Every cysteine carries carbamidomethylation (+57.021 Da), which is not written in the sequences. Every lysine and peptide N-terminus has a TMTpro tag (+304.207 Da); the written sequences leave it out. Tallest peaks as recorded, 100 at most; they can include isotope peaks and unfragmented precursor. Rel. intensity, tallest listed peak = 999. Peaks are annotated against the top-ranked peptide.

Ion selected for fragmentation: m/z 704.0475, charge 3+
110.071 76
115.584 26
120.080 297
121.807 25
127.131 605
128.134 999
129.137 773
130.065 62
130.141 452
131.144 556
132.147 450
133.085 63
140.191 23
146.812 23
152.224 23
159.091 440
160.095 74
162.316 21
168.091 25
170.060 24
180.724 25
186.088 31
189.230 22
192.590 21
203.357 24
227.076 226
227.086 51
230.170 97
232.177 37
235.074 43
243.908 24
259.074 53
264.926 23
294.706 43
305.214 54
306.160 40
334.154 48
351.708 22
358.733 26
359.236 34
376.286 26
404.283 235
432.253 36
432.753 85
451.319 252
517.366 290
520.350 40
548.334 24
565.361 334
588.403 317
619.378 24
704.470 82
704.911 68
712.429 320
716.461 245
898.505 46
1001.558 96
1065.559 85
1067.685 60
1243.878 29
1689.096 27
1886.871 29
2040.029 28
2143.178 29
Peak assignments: 451.319 (y1 +K); 565.361 (y2 +N); 712.429 (y3 +F); 898.505 (y4 +W); 404.283 (b1 +V); 517.366 (b2 +L); 588.403 (b3 +A); 716.461 (b4 +Q); 1065.559 (b7 +M(+15.99)SD); 548.334 (y2-NH3); 1001.558 (b7-CH4SO); 376.286 (a1); 235.074 (internal M(+15.99)S); 306.160 (internal FW-CO); 334.154 (internal FW); 120.080 (Imm-F); 159.091 (Imm-W); 305.214 (intact tag); 127.131 (reporter ion); 128.134 (reporter ion); 129.137 (reporter ion); 130.141 (reporter ion); 131.144 (reporter ion); 132.147 (reporter ion); 160.095 (Imm-W iso1)
Peptide candidates: {"VLAQM(+15.99)SDFWFNK": "99%"}
Modified residues: oxidation on M5
Formula: C86[13C]14H150N18[15N]4O25S
Mass error: -0.4 ppm
Bonds covered: 9 of 11
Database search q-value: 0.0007
Precursor neutral mass: 2109.121 Da
Order not shown by the fragments: M5-D7

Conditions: Proteolytic enzyme: trypsin. The mass spectrometer used for acquisition was Orbitrap Exploris 480. Charge deconvolution was applied to those fragments whose charge was readable.